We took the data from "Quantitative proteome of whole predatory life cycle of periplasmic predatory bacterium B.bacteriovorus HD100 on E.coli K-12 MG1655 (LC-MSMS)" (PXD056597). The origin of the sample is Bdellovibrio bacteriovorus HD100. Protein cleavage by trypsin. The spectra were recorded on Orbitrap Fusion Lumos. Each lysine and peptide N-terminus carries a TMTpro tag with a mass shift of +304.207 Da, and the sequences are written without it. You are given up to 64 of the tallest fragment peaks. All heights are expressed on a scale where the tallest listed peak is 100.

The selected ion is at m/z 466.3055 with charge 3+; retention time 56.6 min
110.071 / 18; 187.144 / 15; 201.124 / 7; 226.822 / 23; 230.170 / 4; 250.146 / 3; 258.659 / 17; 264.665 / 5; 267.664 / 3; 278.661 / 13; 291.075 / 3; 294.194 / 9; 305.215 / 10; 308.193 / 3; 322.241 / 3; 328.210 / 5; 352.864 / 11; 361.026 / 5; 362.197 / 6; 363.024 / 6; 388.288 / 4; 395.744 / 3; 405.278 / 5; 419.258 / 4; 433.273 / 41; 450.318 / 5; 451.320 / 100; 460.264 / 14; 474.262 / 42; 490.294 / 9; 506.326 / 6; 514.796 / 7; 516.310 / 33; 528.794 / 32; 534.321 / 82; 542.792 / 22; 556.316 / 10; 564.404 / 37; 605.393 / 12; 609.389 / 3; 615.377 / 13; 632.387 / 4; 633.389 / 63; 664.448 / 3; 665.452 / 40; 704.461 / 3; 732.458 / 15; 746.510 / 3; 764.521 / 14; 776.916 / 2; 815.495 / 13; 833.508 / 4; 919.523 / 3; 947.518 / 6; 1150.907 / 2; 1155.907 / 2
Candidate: QTVVTIK
Confidence: 99%
Monoisotopic mass: 1395.8946 Da
Error: +0.0 ppm
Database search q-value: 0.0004
Fragment assignments: internal TV at 201.12; tag ion at 305.22; a1+ at 405.28; b1+ at 433.27; y1+ at 451.32; a2+ at 506.33; b2-H2O+ at 516.31; b2+ at 534.32; y2+ at 564.40; a3+ at 605.39; b3-H2O+ at 615.38; b3+ at 633.39; y3+ at 665.45; a4+ at 704.46; b4+ at 732.46; y4-H2O+ at 746.51; y4+ at 764.52; b5-H2O+ at 815.50; b5+ at 833.51